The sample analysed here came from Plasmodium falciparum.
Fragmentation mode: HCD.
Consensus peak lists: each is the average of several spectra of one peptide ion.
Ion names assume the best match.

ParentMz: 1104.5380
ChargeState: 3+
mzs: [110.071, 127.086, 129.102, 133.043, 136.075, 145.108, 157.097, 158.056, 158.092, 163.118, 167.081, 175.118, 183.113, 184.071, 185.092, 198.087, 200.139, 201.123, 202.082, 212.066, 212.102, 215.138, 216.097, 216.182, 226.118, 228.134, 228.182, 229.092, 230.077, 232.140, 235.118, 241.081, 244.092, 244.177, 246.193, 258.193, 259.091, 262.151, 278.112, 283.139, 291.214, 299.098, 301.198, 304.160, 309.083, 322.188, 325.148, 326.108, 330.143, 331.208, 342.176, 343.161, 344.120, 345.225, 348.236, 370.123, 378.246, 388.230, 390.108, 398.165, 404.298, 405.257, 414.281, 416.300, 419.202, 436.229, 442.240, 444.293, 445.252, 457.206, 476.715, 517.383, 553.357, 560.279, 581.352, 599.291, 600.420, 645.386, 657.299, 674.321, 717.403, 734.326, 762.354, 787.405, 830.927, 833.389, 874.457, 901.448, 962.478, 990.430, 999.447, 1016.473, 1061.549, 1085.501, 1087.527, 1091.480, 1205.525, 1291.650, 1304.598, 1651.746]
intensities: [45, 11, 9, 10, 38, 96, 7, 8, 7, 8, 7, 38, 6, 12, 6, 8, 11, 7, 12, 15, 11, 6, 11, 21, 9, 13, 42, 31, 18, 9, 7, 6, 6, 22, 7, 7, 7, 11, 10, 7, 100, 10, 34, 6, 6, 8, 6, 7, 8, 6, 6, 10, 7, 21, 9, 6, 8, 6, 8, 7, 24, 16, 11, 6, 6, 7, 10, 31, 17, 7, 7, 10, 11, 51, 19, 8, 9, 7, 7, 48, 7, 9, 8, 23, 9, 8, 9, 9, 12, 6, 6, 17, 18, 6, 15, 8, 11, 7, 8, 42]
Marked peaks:
175.118 y1
322.188 y2
436.229 y3
599.291 y4
762.354 y5
990.430 y7
1091.480 y8
1205.525 y9
1304.598 y10
1651.746 y13
962.478 y14(2+)
244.177 b1
331.208 b2
445.252 b3
560.279 b4
674.321 b5
787.405 b6
901.448 b7
1016.473 b8
830.927 b12(2+)
158.092 y1-NH3
419.202 y3-NH3
657.299 b5-NH3
999.447 b8-NH3
216.182 a1
330.143 internal NTN
342.176 internal NIN
343.161 internal DNI
344.120 internal NDN
390.108 internal NDC(+57.02)
457.206 internal NDNI
645.386 internal C(+57.02)VIK(+144.10)
133.043 imm(C(cam))
136.075 imm(Y)
145.108 intact tag
Interpretation: (+144.10)-VSNDNINDC(+57.02)VIK(+144.10)PSYVNTNNYYNFR
Probability correct: 0.99
Modified residues: an iTRAQ 4-plex tag on the N-terminus, carbamidomethylation on C9 and an iTRAQ 4-plex tag on K12 | Backbone bonds with an ion: 19 of 24 | Residues the ladder does not order: C9-I11, P13-Y15